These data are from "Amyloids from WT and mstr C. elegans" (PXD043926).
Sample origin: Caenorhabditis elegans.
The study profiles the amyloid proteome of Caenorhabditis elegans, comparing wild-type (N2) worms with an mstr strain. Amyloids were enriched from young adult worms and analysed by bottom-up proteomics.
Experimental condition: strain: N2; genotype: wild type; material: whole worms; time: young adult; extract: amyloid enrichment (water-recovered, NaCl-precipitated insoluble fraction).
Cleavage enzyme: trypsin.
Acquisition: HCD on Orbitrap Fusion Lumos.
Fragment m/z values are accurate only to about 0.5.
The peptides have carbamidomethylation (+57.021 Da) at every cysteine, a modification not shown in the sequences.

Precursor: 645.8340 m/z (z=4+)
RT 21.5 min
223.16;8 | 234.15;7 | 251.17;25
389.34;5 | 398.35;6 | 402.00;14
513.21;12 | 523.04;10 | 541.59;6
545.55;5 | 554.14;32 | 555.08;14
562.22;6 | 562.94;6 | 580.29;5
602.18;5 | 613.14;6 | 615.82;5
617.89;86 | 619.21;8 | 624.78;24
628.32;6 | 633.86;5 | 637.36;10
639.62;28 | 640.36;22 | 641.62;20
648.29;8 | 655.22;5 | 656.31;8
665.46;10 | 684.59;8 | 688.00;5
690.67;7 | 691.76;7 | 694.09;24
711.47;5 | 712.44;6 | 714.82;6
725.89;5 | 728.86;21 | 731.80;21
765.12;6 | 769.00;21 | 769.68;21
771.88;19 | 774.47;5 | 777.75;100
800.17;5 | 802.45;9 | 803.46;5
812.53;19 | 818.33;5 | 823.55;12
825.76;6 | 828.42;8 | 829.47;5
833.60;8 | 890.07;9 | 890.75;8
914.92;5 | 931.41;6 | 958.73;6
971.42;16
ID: IHFNKHGRLASCDIEHYLLEK 99%
Bond coverage: 8 of 20; Protein match: Myosin-4 (unc-54, P02566); Organism: Caenorhabditis elegans; Order not fixed by the main ion series: I1-H2, N4-K5, H6-C12, Y17-K21
Annotated peaks:
- y(5), 665.46
- y(6) +H, 802.45
- y(6)^2, 402.00
- y(7) +E, 931.41
- y(8)^2 +I, 523.04
- y(9)^2 +D, 580.29
- y(16)^2, 971.42
- y(19)^3 +FNK, 777.75
- b(2) +IH, 251.17
- b(3) +F, 398.35
- b(5) +NK, 640.36
- b(12)^2, 711.47
- b(13)^2 +D, 769.00
- b(13)^3, 513.21
- b(15)^2 +IE, 890.07
- b(16)^3 +H, 639.62
- a(2), 223.16
- precursor-H2O^4, 641.62
- y(6) iso1, 803.46